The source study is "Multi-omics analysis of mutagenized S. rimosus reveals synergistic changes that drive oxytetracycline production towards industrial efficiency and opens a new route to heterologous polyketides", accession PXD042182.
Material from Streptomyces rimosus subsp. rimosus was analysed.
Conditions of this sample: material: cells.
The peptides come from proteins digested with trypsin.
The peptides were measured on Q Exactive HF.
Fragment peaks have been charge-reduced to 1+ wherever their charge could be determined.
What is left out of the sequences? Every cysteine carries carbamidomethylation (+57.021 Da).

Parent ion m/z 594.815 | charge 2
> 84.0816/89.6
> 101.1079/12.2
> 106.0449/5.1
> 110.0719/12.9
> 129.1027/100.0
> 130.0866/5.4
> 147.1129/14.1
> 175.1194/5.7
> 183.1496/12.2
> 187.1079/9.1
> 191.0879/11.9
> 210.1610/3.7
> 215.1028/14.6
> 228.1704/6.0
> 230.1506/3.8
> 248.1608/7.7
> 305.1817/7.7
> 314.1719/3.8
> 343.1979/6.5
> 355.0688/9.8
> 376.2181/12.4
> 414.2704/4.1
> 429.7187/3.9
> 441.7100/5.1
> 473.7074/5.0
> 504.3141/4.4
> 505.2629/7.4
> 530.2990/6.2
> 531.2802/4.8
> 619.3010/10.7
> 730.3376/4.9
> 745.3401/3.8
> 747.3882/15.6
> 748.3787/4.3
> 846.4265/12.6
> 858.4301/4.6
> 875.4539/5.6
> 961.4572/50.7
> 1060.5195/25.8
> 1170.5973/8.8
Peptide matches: {"KVDVQNEAGTK": "confident, 99%"}
Chemical formula: C49H85N15O19 | Calculated monoisotopic mass: 1187.6146 Da | Matched intensity: 71% | Cleavages seen: 9 of 10 | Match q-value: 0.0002 | Protein: Small ribosomal subunit protein uS19 (rpsS, A0ABY3Z4J7) | Position in protein: 18-28 | Species: Streptomyces rimosus | Residues whose order the peaks leave open: V4-Q5
Peak identities: 129.1027 -> y1-H2O; 84.0816 -> immonium K-NH3; 961.4572 -> y9; 1060.5195 -> y10; 147.1129 -> y1; 846.4265 -> y8; 376.2181 -> y4; 101.1079 -> a1; 619.3010 -> y6; 305.1817 -> y3; 248.1608 -> y2; 505.2629 -> y5; 343.1979 -> b3; 228.1704 -> b2; 130.0866 -> y1-NH3; 730.3376 -> y7-NH3; 230.1506 -> y2-H2O; 314.1719 -> int. VDV; 210.1610 -> b2-H2O